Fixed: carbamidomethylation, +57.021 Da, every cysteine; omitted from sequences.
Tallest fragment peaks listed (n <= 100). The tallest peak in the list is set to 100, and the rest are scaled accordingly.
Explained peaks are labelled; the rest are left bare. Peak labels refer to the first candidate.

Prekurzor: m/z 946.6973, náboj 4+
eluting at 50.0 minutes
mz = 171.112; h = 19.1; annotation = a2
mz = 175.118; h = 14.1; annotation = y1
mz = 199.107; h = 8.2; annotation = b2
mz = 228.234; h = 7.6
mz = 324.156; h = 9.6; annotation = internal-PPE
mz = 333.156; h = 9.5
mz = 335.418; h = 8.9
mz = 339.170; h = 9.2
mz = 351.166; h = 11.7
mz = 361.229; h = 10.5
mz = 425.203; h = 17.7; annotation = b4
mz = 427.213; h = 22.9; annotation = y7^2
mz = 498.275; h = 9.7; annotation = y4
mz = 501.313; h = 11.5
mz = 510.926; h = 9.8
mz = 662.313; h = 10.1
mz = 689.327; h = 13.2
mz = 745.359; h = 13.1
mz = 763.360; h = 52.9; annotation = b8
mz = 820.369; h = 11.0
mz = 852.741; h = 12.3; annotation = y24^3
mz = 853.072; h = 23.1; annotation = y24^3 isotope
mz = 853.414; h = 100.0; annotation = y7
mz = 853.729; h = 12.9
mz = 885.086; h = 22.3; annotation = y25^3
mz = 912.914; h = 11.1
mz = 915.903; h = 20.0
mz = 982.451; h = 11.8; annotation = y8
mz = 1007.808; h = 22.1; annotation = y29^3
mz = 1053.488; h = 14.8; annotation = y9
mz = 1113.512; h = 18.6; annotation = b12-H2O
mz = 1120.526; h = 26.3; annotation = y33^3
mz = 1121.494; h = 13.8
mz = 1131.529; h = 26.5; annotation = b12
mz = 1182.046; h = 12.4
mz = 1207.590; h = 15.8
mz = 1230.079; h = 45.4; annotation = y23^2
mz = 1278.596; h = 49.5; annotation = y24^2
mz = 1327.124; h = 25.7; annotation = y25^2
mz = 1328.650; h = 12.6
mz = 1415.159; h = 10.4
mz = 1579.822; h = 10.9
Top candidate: TPPEPPGSPPSSPPPASLGRPEGEEEGPAEPEEHSVR - fairly high
Modified residues: none
Molecular formula: C162H247N45O60
Monoisotopic mass: 3782.7660 Da
Precursor mass error: -1.6 ppm
Matched intensity: 69%
From protein: Cyclic nucleotide-gated channel beta-1 (CNGB1, Q14028)
Residues: 1188-1224
Protein's organism: Homo sapiens
Observed mass: 3782.760 Da

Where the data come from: Source organism: Homo sapiens. Sample details: material: retinal pigment epithelium, organelle-enriched fraction; clinical group: early AMD (Minnesota Grading System stage 2). Protease used: trypsin. Acquisition was done on Orbitrap Fusion Lumos.